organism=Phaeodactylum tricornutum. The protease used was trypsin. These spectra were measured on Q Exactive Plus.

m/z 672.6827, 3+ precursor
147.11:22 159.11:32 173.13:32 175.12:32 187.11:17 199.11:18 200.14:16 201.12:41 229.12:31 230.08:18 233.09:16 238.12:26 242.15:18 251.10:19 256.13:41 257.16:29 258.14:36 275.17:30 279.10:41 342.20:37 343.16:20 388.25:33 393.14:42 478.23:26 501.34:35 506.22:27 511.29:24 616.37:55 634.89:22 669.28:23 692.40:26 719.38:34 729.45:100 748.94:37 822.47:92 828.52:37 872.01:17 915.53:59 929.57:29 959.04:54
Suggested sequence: YDNLYGPTYTVLDLLQK
Estimated probability: 0.99
Alternatives: nothing close
Molecular formula: C94H142N20O29 | Precursor mass error: +0.6 ppm | Cleavages seen: 12 of 16 | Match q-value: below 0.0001 | Protein match: Geranylgeranyl diphosphate reductase, chloroplastic (PTTT1_LOCUS1495, A0A8J9T4A5) | Observed mass: 2015.026 Da | Order taken from the database: Y1-D2, G6-Y9
Marked peaks: 729.45 is y6, 616.37 is y5, 393.14 is b3, 279.10 is b2, 256.13 is internal GPT, 342.20 is internal LDL, 828.52 is y7, 258.14 is y2-17, 501.34 is y4, 388.25 is y3, 275.17 is y2, 929.57 is y8, 257.16 is y2-18, 506.22 is b4, 238.12 is internal GPT-18, 478.23 is a4, 669.28 is b5, 147.11 is y1, 343.16 is internal DNL, 251.10 is a2